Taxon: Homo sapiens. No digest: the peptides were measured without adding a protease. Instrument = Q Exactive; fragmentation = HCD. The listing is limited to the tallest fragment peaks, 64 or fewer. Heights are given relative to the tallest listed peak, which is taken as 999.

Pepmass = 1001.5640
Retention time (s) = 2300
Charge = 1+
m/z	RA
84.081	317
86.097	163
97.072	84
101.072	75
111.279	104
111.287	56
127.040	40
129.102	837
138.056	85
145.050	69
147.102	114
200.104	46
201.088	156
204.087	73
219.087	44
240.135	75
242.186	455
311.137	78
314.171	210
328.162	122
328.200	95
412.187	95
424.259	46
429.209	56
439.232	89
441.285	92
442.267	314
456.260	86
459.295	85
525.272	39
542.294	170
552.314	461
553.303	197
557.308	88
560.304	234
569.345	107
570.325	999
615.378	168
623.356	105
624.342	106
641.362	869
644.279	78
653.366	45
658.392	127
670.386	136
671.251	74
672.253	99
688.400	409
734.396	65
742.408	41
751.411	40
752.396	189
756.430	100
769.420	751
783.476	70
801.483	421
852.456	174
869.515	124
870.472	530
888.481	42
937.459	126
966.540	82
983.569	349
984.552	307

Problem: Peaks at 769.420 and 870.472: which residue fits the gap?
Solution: For a gap of 101.052, the match is threonine (T), with residue mass 101.048.

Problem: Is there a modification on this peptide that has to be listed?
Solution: No reportable modification.

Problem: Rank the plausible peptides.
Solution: {"AELKQAQTL": "99%"}

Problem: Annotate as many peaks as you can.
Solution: imm K-NH3 84.081, imm L/I 86.097, imm Q 101.072, int(QA) 200.104, b2 201.088, int(LK) 242.186, b3 314.171, int(QAQ) 328.162, int(KQA) 328.200, b4-H2O 424.259, int(QAQT) 429.209, int(LKQA) 441.285, b4 442.267, int(KQAQ) 456.260, y5-H2O 542.294, b5-H2O 552.314, b5-NH3 553.303, y5 560.304, b5 570.325, b6-H2O 623.356, b6-NH3 624.342, b6 641.362, y6-H2O 670.386, y6 688.400, b7-H2O 751.411, b7-NH3 752.396, b7 769.420, y7-H2O 783.476, y7 801.483, b8-H2O 852.456, b8 870.472

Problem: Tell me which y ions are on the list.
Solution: y5, y6 and y7.

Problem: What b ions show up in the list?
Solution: b2, b3, b4, b5, b6, b7 and b8.

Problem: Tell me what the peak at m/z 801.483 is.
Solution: The ion at m/z 801.483 is y7, corresponding to the last 7 residues (LKQAQTL), charge 1+.

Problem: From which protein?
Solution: COMM domain-containing protein 4 (COMMD4, Q9H0A8), residues 186 to 194.